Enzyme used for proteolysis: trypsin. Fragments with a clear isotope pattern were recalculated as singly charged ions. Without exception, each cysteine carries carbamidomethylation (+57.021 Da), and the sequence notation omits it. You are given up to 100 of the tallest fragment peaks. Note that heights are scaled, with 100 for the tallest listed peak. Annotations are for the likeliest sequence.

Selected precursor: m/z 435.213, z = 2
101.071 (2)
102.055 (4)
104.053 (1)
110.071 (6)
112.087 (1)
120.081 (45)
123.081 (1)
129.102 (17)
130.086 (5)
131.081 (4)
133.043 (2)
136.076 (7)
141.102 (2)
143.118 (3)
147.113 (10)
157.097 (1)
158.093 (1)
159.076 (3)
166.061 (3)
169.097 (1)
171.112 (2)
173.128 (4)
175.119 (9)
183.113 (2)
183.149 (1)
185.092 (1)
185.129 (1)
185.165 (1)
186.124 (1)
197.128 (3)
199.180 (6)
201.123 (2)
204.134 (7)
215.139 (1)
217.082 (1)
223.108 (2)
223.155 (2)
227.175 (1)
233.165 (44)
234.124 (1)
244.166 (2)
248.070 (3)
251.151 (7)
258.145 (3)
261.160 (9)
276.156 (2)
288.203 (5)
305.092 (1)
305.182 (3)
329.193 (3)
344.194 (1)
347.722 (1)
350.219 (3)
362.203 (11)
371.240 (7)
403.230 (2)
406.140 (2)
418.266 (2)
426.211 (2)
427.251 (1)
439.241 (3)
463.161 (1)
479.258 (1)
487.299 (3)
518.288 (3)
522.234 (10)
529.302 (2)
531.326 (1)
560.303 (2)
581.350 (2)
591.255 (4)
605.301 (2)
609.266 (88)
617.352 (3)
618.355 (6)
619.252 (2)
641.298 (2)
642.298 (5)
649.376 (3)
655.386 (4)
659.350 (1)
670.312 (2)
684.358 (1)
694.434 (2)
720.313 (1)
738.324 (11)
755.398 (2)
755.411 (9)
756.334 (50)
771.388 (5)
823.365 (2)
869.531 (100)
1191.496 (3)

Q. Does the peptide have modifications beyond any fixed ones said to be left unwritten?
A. No.

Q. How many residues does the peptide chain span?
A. Its length is 8 residues.

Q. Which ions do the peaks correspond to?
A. y1+ 147.113; y2+ 204.134; y3+ 305.182; y4+ 362.203; y5+ 522.234; y6+ 609.266; y7+ 756.334; b2+ 261.160; y1-H2O+ 129.102; y1-NH3+ 130.086; y2-H2O+ 186.124; y4-H2O+ 344.194; y6-H2O+ 591.255; y7-H2O+ 738.324; a2+ 233.165; parent-H2O++ 426.211; internal-GT-CO 131.081; internal-GT 159.076; internal-SC 248.070; internal-SCG 305.092; internal-SCGT 406.140; immonium F 120.081; immonium C(cam) 133.043

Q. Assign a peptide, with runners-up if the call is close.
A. LFSCGTGK [high, 99%]

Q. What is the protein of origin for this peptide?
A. Topless-related protein 3-like isoform X1 (LOC104218047, A0A1U7VWG1, Nicotiana sylvestris), residues 556 to 563 (not unique: other genes encoding it, 4).

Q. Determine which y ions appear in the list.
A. y1, y2, y3, y4, y5, y6 and y7.

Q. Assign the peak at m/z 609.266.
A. Peak at m/z 609.266, assigned y6+: the last 6 residues (SCGTGK), charge 1+.

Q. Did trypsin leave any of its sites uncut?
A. No missed sites.